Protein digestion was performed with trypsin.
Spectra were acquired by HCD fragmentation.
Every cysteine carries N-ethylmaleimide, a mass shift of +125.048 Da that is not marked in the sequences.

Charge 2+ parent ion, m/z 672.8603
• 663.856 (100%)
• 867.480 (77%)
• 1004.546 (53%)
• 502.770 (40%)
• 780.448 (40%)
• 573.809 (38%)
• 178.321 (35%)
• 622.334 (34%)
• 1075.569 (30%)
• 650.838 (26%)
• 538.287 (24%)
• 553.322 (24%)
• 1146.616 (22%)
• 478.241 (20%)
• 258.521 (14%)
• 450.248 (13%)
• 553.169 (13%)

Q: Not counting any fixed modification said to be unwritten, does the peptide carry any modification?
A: None.

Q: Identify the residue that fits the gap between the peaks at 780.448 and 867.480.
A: The difference is 87.032, which corresponds to serine (S), residue mass 87.032.

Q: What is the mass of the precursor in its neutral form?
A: With 1.00728 as the proton mass, (m/z − 1.00728) × 2 = 1343.706 Da.

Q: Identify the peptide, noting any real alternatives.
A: TPAAHSGAVGHLAR (0.99)

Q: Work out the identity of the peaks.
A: y(5) 553.322 | y(8) 780.448 | y(9) 867.480 | y(10) 1004.546 | y(10)^2 502.770 | y(11) 1075.569 | y(11)^2 538.287 | y(12) 1146.616 | y(12)^2 573.809 | y(13)^2 622.334 | b(5) 478.241 | a(5) 450.248 | precursor-H2O^2 663.856

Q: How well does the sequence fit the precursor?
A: Theoretical m/z 672.8602; mass error +0.2 ppm.

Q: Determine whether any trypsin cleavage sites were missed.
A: It has none.

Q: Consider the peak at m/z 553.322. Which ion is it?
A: The annotation at m/z 553.322 is y(5), which stands for the last 5 residues (GHLAR), charge 1+.